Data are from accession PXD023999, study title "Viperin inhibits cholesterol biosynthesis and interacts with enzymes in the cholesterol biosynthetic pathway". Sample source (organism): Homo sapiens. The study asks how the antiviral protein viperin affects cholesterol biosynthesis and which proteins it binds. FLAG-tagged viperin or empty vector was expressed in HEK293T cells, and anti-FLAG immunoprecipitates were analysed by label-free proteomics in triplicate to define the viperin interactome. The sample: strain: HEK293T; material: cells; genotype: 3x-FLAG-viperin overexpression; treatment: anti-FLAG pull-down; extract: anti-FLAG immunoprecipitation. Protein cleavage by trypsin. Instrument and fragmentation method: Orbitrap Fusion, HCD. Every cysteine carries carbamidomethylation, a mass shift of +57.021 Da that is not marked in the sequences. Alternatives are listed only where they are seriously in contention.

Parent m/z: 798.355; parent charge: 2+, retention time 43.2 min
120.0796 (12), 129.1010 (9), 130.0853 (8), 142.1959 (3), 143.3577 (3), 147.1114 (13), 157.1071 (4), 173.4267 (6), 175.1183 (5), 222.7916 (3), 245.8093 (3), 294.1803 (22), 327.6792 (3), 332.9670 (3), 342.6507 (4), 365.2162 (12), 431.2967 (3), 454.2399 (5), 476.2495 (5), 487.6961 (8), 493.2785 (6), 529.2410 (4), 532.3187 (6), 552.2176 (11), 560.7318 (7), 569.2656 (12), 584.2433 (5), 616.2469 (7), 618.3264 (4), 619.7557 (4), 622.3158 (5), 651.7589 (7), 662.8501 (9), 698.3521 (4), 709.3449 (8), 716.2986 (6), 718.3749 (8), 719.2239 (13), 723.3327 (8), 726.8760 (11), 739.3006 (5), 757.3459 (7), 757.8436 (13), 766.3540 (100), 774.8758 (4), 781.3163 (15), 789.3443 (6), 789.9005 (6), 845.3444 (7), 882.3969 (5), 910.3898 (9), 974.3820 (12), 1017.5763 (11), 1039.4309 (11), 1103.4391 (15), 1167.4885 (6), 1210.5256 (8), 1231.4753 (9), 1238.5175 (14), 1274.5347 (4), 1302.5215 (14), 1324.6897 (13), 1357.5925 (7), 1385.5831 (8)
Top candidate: RPAEDM(+15.99)EEEQAFK [99%]
Molecular formula: C66H102N18O26S | Calculated monoisotopic mass: 1594.6933 Da | Organism: Homo sapiens | Observed mass: 1594.695 Da | Stretches of unproven order: R1-E4
Assignments: 766.3540: parent-CH4SO(2+), 294.1803: y2, 1103.4391: b9, 1302.5215: b11, 1238.5175: b11-CH4SO, 147.1114: y1, 365.2162: y3, 974.3820: b8, 120.0796: imm. F, 569.2656: b5, 552.2176: b9(2+), 1039.4309: b9-CH4SO, 910.3898: b8-CH4SO, 1231.4753: b10, 129.1010: y1-H2O, 1385.5831: b12-CH4SO, 487.6961: b8(2+), 130.0853: y1-NH3, 845.3444: b7, 616.2469: b10(2+), 651.7589: b11(2+), 789.3443: parent-H2O(2+), 493.2785: y4, 1167.4885: b10-CH4SO, 716.2986: b6, 622.3158: y5, 476.2495: y4-NH3, 454.2399: b4, 1274.5347: a11